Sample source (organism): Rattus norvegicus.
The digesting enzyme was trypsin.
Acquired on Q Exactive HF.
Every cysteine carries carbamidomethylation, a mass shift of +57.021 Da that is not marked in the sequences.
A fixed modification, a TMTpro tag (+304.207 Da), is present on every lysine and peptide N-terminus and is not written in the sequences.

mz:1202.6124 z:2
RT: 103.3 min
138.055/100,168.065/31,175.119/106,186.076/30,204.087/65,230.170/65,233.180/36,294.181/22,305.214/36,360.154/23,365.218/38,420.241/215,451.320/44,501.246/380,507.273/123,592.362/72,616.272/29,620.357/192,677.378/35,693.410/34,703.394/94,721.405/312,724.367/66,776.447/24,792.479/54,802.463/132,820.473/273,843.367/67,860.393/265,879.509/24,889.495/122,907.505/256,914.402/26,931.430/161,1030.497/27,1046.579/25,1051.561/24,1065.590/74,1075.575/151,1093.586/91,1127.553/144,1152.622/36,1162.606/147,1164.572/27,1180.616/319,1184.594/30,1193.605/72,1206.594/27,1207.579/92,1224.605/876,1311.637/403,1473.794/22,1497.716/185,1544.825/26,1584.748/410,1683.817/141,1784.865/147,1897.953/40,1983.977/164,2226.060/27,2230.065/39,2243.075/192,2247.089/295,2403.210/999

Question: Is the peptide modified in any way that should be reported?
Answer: No modification to report.

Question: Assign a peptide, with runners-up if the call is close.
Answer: DSLTVSWSPPVAPFDYYR
Confidence in the match: very strong

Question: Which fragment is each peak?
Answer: 175.119 [y1] | 294.181 [internal PPV] | 305.214 [intact tag] | 360.154 [internal PFD] | 365.218 [internal PPVA] | 420.241 [b1] | 501.246 [y3] | 507.273 [b2] | 592.362 [a3] | 616.272 [y4] | 620.357 [b3] | 693.410 [a4] | 703.394 [b4-H2O] | 721.405 [b4] | 792.479 [a5] | 802.463 [b5-H2O] | 820.473 [b5] | 843.367 [y6-NH3] | 860.393 [y6] | 879.509 [a6] | 889.495 [b6-H2O] | 907.505 [b6] | 914.402 [y7-NH3] | 931.430 [y7] | 1030.497 [y8] | 1065.590 [a7] | 1075.575 [b7-H2O] | 1093.586 [b7] | 1127.553 [y9] | 1152.622 [a8] | 1162.606 [b8-H2O] | 1180.616 [b8] | 1193.605 [precursor-H2O(2+)] | 1206.594 [y10-H2O] | 1207.579 [y10-NH3] | 1224.605 [y10] | 1311.637 [y11] | 1473.794 [b11] | 1497.716 [y12] | 1544.825 [b12] | 1584.748 [y13] | 1683.817 [y14] | 1784.865 [y15] | 1897.953 [y16]